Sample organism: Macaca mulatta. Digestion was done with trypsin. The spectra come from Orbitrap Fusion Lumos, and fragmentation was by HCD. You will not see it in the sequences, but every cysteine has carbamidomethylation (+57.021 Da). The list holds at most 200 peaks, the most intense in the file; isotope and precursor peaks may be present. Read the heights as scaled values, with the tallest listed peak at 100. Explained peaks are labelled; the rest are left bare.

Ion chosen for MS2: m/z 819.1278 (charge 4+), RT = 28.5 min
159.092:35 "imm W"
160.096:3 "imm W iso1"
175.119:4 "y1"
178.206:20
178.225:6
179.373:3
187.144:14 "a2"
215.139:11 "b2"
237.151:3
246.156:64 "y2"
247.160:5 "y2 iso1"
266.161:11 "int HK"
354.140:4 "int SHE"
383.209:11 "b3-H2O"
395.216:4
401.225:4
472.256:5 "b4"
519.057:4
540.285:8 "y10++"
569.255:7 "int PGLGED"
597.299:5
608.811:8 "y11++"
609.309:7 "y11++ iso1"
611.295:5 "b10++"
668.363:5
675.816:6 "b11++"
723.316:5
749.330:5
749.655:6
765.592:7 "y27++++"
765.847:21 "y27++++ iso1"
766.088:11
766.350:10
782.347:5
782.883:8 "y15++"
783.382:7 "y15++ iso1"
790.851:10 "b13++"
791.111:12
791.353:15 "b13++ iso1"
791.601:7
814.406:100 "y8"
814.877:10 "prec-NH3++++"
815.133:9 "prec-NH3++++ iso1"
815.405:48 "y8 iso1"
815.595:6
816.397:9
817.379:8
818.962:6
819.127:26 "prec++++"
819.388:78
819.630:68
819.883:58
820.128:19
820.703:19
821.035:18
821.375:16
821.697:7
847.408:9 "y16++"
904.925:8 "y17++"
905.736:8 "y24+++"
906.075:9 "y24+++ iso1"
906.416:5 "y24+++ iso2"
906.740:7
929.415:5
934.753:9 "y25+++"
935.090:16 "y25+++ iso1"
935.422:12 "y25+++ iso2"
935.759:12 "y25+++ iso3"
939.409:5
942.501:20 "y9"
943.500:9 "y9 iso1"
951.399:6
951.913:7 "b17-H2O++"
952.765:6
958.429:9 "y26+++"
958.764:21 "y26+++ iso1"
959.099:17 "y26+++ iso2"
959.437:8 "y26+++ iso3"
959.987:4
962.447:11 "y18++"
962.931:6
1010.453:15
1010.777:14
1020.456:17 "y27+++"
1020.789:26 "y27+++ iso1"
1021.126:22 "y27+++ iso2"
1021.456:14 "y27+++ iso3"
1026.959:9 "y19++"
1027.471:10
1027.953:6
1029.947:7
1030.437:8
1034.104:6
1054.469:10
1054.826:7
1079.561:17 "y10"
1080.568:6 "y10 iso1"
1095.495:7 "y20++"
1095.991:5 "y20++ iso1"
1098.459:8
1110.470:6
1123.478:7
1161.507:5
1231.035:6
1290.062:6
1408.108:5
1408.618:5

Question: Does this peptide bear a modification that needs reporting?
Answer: No, none to report.

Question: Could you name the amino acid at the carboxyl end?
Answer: Arginine (R).

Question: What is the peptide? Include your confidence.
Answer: {"LTWASHEKMHEDDEGPGHHHKPGLGEDAR": 0.99}